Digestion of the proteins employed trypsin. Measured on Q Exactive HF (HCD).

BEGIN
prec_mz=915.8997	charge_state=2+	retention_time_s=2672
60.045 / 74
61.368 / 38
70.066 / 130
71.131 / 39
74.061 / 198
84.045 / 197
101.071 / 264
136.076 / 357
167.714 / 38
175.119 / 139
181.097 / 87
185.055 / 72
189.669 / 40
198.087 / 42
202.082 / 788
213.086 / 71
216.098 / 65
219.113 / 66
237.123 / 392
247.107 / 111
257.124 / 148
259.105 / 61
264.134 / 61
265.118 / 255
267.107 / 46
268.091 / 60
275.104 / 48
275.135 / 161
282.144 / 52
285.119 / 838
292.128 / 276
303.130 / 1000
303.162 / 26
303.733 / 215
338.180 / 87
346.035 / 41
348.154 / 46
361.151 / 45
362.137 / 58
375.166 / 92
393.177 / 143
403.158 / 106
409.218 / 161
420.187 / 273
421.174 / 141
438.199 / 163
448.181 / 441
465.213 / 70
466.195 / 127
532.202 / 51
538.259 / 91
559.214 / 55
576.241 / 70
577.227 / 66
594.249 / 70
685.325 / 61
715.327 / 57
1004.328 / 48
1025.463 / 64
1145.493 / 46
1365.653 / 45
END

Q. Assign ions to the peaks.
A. 175.119 (y1), 338.180 (y2), 409.218 (y3), 538.259 (y4), 685.325 (y5), 1025.463 (y8), 202.082 (b2), 303.130 (b3), 466.195 (b4), 594.249 (b5), 185.055 (b2-17), 285.119 (b3-18), 448.181 (b4-18), 576.241 (b5-18), 577.227 (b5-17), 60.045 (a1), 275.135 (a3), 438.199 (a4), 198.087 (internal NT-18), 213.086 (internal PD), 216.098 (internal NT), 237.123 (internal TY-28), 247.107 (internal TY-18), 264.134 (internal YQ-28), 265.118 (internal TY), 292.128 (internal YQ), 348.154 (internal FEA), 375.166 (internal TYQ-18), 393.177 (internal TYQ), 70.066 (Imm-P), 74.061 (Imm-T), 84.045 (Imm-E-18), 101.071 (Imm-Q), 136.076 (Imm-Y)

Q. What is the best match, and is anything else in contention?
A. {"SNTYQPDPENFEAYR": 0.99}

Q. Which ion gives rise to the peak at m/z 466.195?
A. That peak, m/z 466.195, is b4: the first 4 residues (SNTY), charge 1+.

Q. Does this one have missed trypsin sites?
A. None.

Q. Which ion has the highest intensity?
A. That peak, m/z 303.130, is b3: the first 3 residues (SNT), charge 1+.